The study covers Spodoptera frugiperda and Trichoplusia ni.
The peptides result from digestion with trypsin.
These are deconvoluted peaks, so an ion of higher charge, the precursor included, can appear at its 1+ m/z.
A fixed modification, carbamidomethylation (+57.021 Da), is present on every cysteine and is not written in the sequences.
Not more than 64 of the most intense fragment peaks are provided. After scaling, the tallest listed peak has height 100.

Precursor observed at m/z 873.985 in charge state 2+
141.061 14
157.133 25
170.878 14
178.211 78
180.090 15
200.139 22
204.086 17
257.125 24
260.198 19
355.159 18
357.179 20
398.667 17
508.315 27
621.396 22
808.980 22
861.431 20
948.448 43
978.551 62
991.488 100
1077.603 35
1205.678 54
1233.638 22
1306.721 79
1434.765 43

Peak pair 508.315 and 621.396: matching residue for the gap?
Gap: 113.081 | Match: leucine or isoleucine (L/I) | Residue mass: 113.084

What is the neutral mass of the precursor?
Multiplying (m/z − 1.00728) by 2 gives a neutral mass of 1745.955 Da.

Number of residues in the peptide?
Number of residues: 15.

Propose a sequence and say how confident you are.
{"ALQQTQVDEIITFLK": "99%"}

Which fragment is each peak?
- 1306.721: y11
- 978.551: y8
- 1205.678: y10
- 1434.765: y12
- 1077.603: y9
- 508.315: y4
- 157.133: a2
- 257.125: internal-QQ
- 621.396: y5
- 260.198: y2

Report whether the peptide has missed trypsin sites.
It has none.

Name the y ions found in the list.
y2, y4, y5, y8, y9, y10, y11 and y12.

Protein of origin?
Heat shock protein 75 kDa, mitochondrial (LOC113508241, A0A7E5X1F1, Trichoplusia ni), residues 564 to 578.

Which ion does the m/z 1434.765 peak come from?
The ion y12 accounts for m/z 1434.765: the last 12 residues (QTQVDEIITFLK), charge 1+.